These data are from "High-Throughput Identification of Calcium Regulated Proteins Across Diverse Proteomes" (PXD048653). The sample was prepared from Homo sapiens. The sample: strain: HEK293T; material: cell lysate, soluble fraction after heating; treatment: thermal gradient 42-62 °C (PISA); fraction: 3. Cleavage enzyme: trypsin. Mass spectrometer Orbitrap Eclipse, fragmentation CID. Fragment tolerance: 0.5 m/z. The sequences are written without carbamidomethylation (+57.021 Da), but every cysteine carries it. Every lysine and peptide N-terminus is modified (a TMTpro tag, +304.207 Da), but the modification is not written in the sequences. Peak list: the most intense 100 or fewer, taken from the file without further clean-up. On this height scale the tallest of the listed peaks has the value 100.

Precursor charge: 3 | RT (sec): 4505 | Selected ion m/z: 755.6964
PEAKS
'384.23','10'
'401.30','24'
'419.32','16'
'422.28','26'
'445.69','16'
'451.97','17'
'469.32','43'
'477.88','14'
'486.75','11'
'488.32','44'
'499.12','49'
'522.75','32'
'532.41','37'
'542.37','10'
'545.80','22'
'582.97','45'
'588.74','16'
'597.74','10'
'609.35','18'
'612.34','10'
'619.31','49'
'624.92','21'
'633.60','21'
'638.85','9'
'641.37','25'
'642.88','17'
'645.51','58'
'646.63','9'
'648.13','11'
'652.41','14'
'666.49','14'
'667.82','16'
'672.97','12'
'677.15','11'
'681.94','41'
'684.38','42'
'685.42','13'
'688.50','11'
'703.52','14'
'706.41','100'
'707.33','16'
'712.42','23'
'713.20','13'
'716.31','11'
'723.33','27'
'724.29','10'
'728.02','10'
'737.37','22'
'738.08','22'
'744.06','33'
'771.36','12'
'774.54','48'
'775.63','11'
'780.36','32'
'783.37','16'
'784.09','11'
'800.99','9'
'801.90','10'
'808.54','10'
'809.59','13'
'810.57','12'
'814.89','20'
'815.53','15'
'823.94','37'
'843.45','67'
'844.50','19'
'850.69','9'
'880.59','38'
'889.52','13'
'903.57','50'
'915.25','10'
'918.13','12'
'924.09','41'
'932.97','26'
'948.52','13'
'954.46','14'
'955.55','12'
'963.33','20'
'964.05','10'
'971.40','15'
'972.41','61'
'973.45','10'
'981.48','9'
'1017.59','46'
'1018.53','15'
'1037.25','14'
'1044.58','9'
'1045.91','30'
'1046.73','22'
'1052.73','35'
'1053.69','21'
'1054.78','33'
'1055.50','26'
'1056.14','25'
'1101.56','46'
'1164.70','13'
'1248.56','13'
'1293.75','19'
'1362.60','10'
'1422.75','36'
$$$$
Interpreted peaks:
y3	401.30
y4	488.32
y5	619.31
y6	706.41
y7	843.45
y7++	422.28
y8	972.41
y8++	486.75
y9	1101.56
y10	1248.56
y10++	624.92
y11	1362.60
y11++	681.94
y15++	924.09
b1	419.32
b2	532.41
b3	645.51
b4	774.54
b5	903.57
b6	1017.59
b7	1164.70
b8	1293.75
b9	1422.75
b10++	780.36
b11++	823.94
b12++	889.52
b13++	932.97
b14++	981.48
b15++	1045.91
y3-NH3	384.23
b12-H2O++	880.59
b3 13C	646.63
y6 13C	707.33
b4 13C	775.63
y7 13C	844.50
y8 13C	973.45
b6 13C	1018.53
Candidates:
  NLLEENFEEHSMSPER, 99%
Error: -1.3 ppm | Intensity explained: 50% | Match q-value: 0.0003 | Source protein: Breast cancer type 1 susceptibility protein (BRCA1, P38398) | Species: Homo sapiens | Precursor neutral mass: 2264.067 Da | Order taken from the database: none